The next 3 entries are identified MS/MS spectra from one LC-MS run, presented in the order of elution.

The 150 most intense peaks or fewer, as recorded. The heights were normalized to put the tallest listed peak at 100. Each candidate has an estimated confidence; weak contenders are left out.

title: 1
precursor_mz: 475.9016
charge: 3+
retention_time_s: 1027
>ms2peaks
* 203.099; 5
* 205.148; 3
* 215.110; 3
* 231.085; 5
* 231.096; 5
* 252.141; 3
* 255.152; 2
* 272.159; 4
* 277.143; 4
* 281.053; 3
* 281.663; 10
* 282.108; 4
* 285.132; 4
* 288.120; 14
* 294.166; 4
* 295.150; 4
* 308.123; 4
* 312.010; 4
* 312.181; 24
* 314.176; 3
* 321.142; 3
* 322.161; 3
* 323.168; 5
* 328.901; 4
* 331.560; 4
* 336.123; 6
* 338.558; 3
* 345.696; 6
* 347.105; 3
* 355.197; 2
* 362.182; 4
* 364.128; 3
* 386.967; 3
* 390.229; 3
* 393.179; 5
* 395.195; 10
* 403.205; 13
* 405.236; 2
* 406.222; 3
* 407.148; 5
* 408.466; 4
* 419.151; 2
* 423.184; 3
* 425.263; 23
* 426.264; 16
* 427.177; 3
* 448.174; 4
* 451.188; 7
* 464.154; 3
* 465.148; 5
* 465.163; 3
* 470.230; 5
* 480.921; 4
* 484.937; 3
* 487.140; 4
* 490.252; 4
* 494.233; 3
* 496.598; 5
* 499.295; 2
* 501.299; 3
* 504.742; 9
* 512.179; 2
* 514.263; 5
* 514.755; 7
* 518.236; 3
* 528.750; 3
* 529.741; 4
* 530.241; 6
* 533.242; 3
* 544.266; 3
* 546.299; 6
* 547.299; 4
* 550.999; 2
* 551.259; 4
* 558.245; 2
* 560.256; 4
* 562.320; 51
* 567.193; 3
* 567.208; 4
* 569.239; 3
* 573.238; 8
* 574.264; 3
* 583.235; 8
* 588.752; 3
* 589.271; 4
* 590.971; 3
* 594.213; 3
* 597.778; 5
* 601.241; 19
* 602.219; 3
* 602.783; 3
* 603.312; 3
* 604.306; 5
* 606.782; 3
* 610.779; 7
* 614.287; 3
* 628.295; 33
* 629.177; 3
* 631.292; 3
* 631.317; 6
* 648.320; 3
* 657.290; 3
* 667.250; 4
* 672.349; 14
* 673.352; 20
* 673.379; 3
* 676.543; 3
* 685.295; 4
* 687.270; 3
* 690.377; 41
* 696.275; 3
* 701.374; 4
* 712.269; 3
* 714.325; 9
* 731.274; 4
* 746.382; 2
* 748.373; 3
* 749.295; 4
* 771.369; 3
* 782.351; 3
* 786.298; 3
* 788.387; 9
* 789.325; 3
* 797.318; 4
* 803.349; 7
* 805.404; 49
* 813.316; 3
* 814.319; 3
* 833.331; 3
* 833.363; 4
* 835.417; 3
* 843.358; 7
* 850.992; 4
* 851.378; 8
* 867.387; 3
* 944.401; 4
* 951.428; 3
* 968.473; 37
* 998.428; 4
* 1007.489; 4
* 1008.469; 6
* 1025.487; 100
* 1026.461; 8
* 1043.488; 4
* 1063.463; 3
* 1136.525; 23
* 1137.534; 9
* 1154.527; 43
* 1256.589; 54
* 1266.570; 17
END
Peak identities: y2 at 312.181, y3 at 425.263, y4 at 562.320, y4^2 at 281.663, y5 at 690.377, y5^2 at 345.696, y6 at 805.404, y6^2 at 403.205, y7 at 968.473, y8 at 1025.487, y9 at 1154.527, y10^2 at 628.295, b3 at 272.159, y2-18 at 294.166, y2-17 at 295.150, y5-17 at 673.352, y6-17 at 788.387, y7-17 at 951.428, y8-18 at 1007.489, y8-17 at 1008.469, y8-17^2 at 504.742, y9-18 at 1136.525, prec-17^3 at 470.230, int(TE) at 231.096, int(TEG) at 288.120, int(EGYD) at 465.163, int(DQHL) at 494.233, y9-18+i at 1137.534
What it could be:
#1 AVTEGYDQHLHR [secure, 99%]
Precursor error: +2.3 ppm
Intensity explained: 49%
Backbone bonds with an ion: 9 of 11
Protein: Aminotransferase class I family protein (CCNA_02244, A0A0H3C9C3)
Neutral mass: 1424.683 Da

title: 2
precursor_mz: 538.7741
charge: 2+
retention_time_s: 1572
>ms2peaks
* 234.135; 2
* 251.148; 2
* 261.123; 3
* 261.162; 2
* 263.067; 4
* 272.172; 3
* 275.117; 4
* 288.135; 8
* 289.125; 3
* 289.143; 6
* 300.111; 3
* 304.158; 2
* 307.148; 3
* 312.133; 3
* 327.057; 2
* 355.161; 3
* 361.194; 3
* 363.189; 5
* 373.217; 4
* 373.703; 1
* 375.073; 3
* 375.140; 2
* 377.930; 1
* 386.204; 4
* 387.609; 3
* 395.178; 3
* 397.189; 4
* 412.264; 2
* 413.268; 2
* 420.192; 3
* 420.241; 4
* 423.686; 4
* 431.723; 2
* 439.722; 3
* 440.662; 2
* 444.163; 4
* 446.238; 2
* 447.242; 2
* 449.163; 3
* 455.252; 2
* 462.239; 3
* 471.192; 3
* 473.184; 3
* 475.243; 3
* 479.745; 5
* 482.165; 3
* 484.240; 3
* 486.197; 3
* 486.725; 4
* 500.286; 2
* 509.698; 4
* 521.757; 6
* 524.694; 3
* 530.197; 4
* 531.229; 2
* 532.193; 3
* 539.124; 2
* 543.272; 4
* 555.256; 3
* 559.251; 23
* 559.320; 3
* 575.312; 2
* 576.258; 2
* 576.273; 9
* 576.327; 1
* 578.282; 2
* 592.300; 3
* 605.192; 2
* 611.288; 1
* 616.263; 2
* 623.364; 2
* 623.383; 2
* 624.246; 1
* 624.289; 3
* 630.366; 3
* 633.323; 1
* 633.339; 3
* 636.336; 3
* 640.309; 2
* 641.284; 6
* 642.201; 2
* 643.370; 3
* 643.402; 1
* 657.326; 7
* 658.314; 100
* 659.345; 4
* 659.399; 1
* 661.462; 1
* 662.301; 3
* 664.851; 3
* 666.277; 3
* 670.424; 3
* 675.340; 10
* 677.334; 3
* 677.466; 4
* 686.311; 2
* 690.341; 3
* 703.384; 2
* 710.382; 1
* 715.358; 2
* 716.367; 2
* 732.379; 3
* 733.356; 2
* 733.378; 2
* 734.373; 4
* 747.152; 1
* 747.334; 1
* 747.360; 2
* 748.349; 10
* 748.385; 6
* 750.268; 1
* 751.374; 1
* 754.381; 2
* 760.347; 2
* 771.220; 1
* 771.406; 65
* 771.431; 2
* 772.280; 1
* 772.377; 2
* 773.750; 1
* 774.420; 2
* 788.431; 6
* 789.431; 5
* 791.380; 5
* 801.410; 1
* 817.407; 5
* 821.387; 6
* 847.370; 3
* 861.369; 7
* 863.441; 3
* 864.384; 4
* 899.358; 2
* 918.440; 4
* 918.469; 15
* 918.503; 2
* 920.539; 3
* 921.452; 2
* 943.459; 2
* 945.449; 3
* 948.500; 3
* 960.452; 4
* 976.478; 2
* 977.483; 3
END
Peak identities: y2 at 304.158, y4 at 446.238, y5 at 559.320, y6 at 630.366, b2 at 261.123
What it could be:
#1 M[+15.9949]LADAIAAER [probable, 90%]
Precursor error: +0.4 ppm
Intensity explained: 2%
Backbone bonds with an ion: 5 of 9
Protein: ABC2-family membrane transporter (CCNA_01334, A0A0H3C7U3)
Neutral mass: 1075.534 Da

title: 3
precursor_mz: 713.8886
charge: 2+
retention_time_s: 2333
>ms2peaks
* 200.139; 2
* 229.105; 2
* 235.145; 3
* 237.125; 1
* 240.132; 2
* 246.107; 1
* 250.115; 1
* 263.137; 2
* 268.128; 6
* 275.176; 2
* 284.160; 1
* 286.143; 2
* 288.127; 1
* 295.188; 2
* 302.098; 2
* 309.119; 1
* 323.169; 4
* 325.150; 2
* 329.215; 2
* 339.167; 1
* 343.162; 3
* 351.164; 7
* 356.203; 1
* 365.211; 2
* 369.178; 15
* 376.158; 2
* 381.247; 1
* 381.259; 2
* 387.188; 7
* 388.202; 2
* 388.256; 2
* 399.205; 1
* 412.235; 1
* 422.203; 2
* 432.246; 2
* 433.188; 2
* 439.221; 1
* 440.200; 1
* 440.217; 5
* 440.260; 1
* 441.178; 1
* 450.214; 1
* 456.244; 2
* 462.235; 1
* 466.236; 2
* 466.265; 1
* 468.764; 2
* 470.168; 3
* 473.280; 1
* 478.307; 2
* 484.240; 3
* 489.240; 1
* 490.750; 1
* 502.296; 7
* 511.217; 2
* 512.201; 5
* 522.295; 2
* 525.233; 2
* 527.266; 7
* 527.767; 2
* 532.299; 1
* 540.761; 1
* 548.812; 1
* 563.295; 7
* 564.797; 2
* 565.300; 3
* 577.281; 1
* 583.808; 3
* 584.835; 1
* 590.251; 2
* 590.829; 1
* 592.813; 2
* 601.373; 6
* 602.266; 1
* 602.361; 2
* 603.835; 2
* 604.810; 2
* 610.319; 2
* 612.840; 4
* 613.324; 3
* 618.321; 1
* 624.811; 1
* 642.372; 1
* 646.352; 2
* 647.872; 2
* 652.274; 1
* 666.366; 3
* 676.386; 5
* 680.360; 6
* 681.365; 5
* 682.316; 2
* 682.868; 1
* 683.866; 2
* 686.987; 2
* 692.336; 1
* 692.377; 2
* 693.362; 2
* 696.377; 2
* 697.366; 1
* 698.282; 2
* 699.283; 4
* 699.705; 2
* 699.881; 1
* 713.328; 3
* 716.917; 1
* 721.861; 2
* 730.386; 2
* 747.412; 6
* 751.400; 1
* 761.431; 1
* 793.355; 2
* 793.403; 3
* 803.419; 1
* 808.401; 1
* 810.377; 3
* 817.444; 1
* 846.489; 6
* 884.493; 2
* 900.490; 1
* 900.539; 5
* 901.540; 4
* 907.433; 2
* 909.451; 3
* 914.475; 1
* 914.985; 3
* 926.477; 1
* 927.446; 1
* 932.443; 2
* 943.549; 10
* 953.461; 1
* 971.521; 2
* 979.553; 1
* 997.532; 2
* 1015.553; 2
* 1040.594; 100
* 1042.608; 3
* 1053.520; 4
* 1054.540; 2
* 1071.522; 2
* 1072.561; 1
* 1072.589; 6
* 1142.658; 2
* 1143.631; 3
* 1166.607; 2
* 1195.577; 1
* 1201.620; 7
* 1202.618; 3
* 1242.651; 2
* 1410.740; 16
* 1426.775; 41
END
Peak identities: y4 at 450.214, y5 at 563.295, y6 at 676.386, y7 at 747.412, y8 at 846.489, y9 at 943.549, y10 at 1040.594, b3 at 286.143, b4 at 387.188, b5 at 484.240, b7 at 680.360, b8 at 751.400, y4-17 at 433.188, y7-17 at 730.386, y7-18^2 at 365.211, y12-18^2 at 612.840, y12-17^2 at 613.324, b3-18 at 268.128, b4-18 at 369.178, b5-18 at 466.236, a5 at 456.244, prec at 1426.775, int(PVAI) at 381.247, b7+i at 681.365
What it could be:
#1 PSTTPPVAIIMGSR [secure, 99%]
Precursor error: -1.6 ppm
Intensity explained: 46%
Backbone bonds with an ion: 8 of 13
Protein: N5-carboxyaminoimidazole ribonucleotide mutase (purE, A0A0H3CC72)
Neutral mass: 1425.763 Da

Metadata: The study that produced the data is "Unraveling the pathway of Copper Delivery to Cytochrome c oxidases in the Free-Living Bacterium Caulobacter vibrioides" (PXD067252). Species of origin: Caulobacter vibrioides NA1000. Experimental condition: strain: NA1000; material: whole cells. The protein sample was treated with trypsin for digestion. Recorded on timsTOF Pro.